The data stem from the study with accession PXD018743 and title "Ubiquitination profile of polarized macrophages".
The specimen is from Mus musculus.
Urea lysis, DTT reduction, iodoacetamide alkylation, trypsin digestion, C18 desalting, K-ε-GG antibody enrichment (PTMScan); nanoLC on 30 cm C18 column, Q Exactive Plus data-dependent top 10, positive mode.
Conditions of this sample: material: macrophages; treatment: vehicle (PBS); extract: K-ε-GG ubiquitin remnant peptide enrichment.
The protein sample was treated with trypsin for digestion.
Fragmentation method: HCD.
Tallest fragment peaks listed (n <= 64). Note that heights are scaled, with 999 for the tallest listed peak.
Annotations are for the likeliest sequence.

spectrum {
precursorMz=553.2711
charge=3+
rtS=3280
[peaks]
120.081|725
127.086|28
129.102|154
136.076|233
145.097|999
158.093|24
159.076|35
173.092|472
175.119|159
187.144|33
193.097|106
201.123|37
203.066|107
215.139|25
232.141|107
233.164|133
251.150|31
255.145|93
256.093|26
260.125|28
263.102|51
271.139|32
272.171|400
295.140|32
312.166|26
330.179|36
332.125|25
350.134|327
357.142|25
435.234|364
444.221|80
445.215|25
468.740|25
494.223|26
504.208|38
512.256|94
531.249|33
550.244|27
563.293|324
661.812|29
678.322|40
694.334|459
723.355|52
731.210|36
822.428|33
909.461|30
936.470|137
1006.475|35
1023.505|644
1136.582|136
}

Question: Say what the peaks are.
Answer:
120.081 imm F
136.076 imm Y
145.097 a2
158.093 y1-17
159.076 internal AS
173.092 b2
175.119 y1
201.123 internal IS
203.066 internal SD
255.145 y2-17
260.125 b3
263.102 internal DF
272.171 y2
312.166 internal SK[GG]-18
330.179 internal SK[GG]
332.125 internal SDF-18
350.134 internal SDF
357.142 b4-18
435.234 y3
468.740 y6^2
504.208 b5-18
512.256 y7^2
563.293 y4
694.334 y5
936.470 y6
1006.475 y7-17
1023.505 y7
1136.582 y8

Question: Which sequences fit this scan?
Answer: TASDFISK[GG]MQYPR (firm, 99%)

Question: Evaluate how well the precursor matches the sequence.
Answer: We calculate m/z 553.2716, so the error is -0.9 ppm.

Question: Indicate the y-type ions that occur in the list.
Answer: y1, y2, y3, y4, y5, y6, y7 and y8.

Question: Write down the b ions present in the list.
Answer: b2 and b3.

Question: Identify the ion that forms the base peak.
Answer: The peak at m/z 145.097 belongs to a2, i.e. the first 2 residues (TA), charge 1+, minus CO.